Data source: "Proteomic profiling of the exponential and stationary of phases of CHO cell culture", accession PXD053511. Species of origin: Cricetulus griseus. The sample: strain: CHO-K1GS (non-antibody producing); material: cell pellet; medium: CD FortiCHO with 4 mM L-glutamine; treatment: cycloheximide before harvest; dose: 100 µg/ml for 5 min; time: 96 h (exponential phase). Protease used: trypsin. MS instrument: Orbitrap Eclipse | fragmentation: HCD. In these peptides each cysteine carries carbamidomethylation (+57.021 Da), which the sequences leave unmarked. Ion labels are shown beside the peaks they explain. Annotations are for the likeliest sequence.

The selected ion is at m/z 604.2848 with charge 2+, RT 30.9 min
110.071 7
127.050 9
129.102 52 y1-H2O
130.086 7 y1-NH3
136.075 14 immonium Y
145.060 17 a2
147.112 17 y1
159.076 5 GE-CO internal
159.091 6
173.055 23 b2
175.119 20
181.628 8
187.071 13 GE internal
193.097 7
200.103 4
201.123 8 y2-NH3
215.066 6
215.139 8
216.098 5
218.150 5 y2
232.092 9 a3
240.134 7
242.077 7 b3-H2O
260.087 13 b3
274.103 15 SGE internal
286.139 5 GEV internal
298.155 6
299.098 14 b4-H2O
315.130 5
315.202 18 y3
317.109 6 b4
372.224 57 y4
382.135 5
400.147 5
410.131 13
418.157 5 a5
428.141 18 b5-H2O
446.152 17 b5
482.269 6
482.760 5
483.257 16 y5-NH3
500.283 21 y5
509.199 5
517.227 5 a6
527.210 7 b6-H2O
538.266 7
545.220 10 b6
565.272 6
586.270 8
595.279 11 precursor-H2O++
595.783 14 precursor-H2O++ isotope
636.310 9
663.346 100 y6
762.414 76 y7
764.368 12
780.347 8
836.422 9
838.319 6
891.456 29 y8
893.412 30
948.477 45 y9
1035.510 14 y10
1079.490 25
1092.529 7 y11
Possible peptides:
#1 N(+0.98)GSGEVYQGPAK | secure
PTMs: deamidation on N1
Formula: C51H78N14O20
Intensity explained: 73%
Cleavages seen: 11 of 11
Neutral mass: 1206.555 Da
Residues whose order the peaks leave open: none